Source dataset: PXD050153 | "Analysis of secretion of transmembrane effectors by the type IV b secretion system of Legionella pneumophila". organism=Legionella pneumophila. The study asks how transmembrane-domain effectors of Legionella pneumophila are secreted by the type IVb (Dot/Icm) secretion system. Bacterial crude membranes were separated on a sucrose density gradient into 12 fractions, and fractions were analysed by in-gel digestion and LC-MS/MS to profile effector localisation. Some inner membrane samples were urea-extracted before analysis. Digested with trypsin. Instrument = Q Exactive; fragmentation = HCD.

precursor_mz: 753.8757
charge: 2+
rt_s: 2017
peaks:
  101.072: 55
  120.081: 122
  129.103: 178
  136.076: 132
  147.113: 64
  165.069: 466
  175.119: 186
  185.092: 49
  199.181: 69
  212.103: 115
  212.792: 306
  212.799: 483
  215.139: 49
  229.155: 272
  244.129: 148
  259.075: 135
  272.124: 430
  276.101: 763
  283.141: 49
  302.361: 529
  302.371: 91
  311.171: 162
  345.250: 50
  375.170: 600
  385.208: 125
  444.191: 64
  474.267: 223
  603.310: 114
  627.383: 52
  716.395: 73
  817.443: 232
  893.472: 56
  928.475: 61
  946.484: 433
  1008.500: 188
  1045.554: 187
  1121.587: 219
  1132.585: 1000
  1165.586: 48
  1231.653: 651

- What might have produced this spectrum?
  M[+15.9949]QVSVETLEGLER
Estimated confidence: very high

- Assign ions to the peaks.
  175.12 [y1], 474.27 [y4], 603.31 [y5], 716.40 [y6], 817.44 [y7], 946.48 [y8], 1045.55 [y9], 1132.59 [y10], 1231.65 [y11], 276.10 [b2], 375.17 [b3], 928.48 [y8-H2O], 212.10 [b2-CH4SO], 259.08 [b2-NH3], 311.17 [b3-CH4SO], 444.19 [b4-H2O], 215.14 [internal TL], 101.07 [Q immonium]
Further peaks fit a co-eluting peptide: DGVILDNGDYVVVK, 2+, precursor 753.40. Ions: 147.11 [y1], 272.12 [b3], 345.25 [y3], 385.21 [b4], 893.47 [y8], 1008.50 [y9], 1121.59 [y10]